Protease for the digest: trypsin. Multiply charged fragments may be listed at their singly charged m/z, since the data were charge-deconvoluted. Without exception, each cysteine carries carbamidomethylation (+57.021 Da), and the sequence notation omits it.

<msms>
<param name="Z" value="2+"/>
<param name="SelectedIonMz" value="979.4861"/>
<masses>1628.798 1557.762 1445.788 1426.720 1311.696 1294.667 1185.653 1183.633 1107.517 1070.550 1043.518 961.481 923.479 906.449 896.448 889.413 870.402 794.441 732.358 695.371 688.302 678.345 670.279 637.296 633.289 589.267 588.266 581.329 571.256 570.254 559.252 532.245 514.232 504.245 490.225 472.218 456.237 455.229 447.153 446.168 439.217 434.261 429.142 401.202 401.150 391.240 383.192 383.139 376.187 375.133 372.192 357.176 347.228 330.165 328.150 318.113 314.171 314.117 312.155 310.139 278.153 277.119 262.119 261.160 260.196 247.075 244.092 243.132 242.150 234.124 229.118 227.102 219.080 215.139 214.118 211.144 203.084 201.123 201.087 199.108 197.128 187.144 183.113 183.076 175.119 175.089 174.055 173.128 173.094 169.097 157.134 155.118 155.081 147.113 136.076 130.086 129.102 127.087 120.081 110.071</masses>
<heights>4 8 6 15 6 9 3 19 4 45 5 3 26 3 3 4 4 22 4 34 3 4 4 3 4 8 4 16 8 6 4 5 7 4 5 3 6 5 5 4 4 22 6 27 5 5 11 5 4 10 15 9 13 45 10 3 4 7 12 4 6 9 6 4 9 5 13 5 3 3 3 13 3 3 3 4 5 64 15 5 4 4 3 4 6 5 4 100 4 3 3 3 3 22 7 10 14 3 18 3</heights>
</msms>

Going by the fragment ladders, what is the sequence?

Precursor m/z 979.4861, charge 2+, neutral mass 1956.958 Da.

The y ladder begins at 19.018 (water plus a proton) and is read from the C-terminus:
y1 147.113: +128.095 = K
y2 260.196: +113.083 = L/I
y3 347.228: +87.032 = S
y4 434.261: +87.033 = S
y5 581.329: +147.068 = F
y6 695.371: +114.042 = N
y7 794.441: +99.070 = V
y8 923.479: +129.038 = E
y9 1070.550: +147.071 = F
y10 1183.633: +113.083 = L/I
y11 1311.696: +128.063 = Q
y12 1426.720: +115.024 = D
y13 1557.762: +131.042 = M
y14 1628.798: +71.036 = A
Interval from the last y ion to the full peptide (MH+): 329.17 = a gap (residues unknown)

Starting from a proton (1.007), the b series reads from the N-terminus:
b2 201.123: +200.116 = a gap (could be L/I + S, or T + V, in either order)
b3 330.165: +129.042 = E
b4 401.202: +71.037 = A
b5 532.245: +131.043 = M

From these steps alone: <gap 200.116>EAMDQLFEVNFSSLK. Read L as L or I.

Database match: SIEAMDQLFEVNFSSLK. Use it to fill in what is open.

200.116 Da is SI, whose residues add up to 200.116.
Whole peptide: calculated 1956.950 Da, measured 1956.958.

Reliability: secure
Matched peaks:
120.081	imm. F
129.102	y1-H2O
130.086	y1-NH3
147.113	y1
173.094	EA-CO internal
173.128	a2
175.089	AM-CO internal
183.076	EA-H2O internal
183.113	b2-H2O
201.087	EA internal
201.123	b2
203.084	AM internal
214.118	VN internal
215.139	IE-CO internal
219.080	MD-CO internal
229.118	EV internal
234.124	NF-CO internal
242.150	QL internal
243.132	IE internal
244.092	DQ internal
247.075	MD internal
260.196	y2
261.160	LF internal
262.119	NF internal
277.119	FE internal
312.155	b3-H2O
314.171	IEA internal
318.113	AMD internal
330.165	b3
347.228	y3
357.176	DQL internal
375.133	MDQ internal
376.187	FEV internal
383.192	b4-H2O
401.202	b4
434.261	y4
446.168	AMDQ internal
447.153	EAMD internal
504.245	a5
514.232	b5-H2O
532.245	b5
581.329	y5
678.345	y6-NH3
695.371	y6
794.441	y7
870.402	b8-H2O
906.449	y8-NH3
923.479	y8
1070.550	y9
1183.633	y10
1294.667	y11-NH3
1311.696	y11
1426.720	y12
1557.762	y13
1628.798	y14